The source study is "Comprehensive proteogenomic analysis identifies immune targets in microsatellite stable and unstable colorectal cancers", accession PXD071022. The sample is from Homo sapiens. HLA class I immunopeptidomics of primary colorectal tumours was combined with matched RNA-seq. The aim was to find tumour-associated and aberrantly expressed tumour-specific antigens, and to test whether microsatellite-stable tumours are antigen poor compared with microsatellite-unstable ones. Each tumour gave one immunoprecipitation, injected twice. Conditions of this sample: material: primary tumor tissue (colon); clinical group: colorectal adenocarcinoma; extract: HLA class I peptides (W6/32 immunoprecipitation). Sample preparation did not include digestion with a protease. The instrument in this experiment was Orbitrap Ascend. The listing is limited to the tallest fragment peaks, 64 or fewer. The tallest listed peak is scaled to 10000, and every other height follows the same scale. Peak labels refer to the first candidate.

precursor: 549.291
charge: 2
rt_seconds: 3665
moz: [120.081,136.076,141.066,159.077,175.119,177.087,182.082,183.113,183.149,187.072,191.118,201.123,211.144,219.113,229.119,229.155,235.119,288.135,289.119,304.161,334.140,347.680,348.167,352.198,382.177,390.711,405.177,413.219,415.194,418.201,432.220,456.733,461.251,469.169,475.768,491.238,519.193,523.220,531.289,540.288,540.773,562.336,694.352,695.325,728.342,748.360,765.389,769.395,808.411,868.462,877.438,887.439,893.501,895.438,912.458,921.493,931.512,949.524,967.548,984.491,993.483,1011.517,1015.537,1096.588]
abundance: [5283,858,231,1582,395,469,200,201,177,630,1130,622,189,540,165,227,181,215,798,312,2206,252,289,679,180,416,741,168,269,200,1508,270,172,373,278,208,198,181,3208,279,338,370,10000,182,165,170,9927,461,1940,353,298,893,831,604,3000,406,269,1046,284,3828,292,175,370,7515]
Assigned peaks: 177.087 y2 +SA | 887.439 y9 | 984.491 y10 +P | 211.144 b2 +IP | 808.411 b8 | 921.493 b9 +I | 461.251 b9++ | 159.077 y2-H2O | 183.149 a2 | 893.501 a9 | 540.288 prec-H2O++ | 540.773 prec-NH3++ | 491.238 internal PAQGH | 120.081 immonium F
Sequence: IPAQGHFGISA (fairly high, 90%)
Mods: none; Molecular formula: C50H76N14O14; Bond coverage: 4 of 10; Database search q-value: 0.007; Protein's organism: Homo sapiens; Measured neutral mass: 1096.567 Da
Apparently also in the isolation window: DAFAYVQER (2+), giving 175.119 y1 | 187.072 b2 | 304.161 y2 | 334.140 b3 | 405.177 b4 | 432.220 y3 | 531.289 y4 | 694.352 y5 | 765.389 y6 | 912.458 y7